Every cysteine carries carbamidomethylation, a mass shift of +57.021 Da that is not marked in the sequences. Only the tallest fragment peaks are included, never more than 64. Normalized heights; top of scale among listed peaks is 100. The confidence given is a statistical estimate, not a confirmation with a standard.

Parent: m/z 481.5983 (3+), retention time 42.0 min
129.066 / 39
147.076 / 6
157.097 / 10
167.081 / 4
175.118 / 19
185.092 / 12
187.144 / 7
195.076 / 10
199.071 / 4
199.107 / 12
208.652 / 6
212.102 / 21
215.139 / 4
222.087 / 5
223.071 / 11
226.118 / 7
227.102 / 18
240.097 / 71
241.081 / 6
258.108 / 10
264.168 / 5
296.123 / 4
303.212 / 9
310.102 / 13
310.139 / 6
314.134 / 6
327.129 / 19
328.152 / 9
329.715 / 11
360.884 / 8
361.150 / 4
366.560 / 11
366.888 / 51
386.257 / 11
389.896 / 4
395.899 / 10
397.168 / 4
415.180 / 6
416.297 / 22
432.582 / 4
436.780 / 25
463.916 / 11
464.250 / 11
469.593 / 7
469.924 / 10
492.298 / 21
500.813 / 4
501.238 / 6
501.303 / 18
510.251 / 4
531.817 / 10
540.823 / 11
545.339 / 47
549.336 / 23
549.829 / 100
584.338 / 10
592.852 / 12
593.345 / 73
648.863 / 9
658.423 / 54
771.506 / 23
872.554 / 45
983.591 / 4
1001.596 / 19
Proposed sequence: EQSPQ[+0.9840]TLLELKR 0.99
Modifications: deamidation on Q5; Elemental formula: C62H107N17O22; Theoretical neutral mass: 1441.7777 Da; Explained intensity: 77%; Bond coverage: 10 of 11; Source protein: Protein phosphatase 1 regulatory inhibitor subunit 16B (PPP1R16B, Q96T49); Residues: 474-485; Organism: Homo sapiens; Precursor neutral mass: 1441.773 Da; Order not shown by the fragments: E1-Q2
What each peak is:
175.118 → y(1)
303.212 → y(2)
416.297 → y(3)
208.652 → y(3)^2
545.339 → y(4)
658.423 → y(5)
329.715 → y(5)^2
771.506 → y(6)
386.257 → y(6)^2
872.554 → y(7)
436.780 → y(7)^2
1001.596 → y(8)
501.303 → y(8)^2
549.829 → y(9)^2
366.888 → y(9)^3
593.345 → y(10)^2
395.899 → y(10)^3
258.108 → b(2)
264.168 → y(4)-18^2
983.591 → y(8)-18
492.298 → y(8)-18^2
540.823 → y(9)-18^2
584.338 → y(10)-18^2
648.863 → y(11)-17^2
240.097 → b(2)-18
241.081 → b(2)-17
327.129 → b(3)-18
157.097 → SP-28 internal
167.081 → SP-18 internal
185.092 → SP internal
187.144 → TL-28 internal
199.107 → PQ[+0.9840]-28 internal
215.139 → TL internal
227.102 → PQ[+0.9840] internal
296.123 → SPQ[+0.9840]-18 internal
310.139 → PQ[+0.9840]T-18 internal
314.134 → SPQ[+0.9840] internal
328.152 → PQ[+0.9840]T internal
415.180 → SPQ[+0.9840]T internal

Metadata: The sample derives from Homo sapiens. Enzymatic digestion was performed using trypsin. Peptide fragmentation: HCD.